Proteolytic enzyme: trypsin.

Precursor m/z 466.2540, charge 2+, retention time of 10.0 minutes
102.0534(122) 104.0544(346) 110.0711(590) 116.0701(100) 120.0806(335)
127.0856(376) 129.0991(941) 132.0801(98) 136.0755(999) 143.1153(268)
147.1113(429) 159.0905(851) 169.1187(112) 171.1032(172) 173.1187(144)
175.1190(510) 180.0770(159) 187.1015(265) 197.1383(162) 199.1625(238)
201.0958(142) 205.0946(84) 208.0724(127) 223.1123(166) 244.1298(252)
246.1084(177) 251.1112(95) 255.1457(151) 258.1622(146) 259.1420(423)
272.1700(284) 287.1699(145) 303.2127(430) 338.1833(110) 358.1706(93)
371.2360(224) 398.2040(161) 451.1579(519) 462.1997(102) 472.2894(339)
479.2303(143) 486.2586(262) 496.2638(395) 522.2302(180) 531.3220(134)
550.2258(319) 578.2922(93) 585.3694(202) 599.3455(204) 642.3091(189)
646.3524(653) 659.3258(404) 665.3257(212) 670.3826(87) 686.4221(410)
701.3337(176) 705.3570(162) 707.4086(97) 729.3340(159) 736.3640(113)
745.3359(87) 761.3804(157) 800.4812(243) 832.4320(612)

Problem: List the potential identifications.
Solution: VWDLDKR
Confidence in the match: very high, 98%

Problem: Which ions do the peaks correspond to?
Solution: 159.0905 [imm W] | 646.3524 [y5] | 832.4320 [y6] | 175.1190 [y1] | 303.2127 [y2] | 258.1622 [a2] | 531.3220 [y4]

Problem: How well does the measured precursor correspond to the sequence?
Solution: Calc. m/z 466.2534, error +1.2 ppm.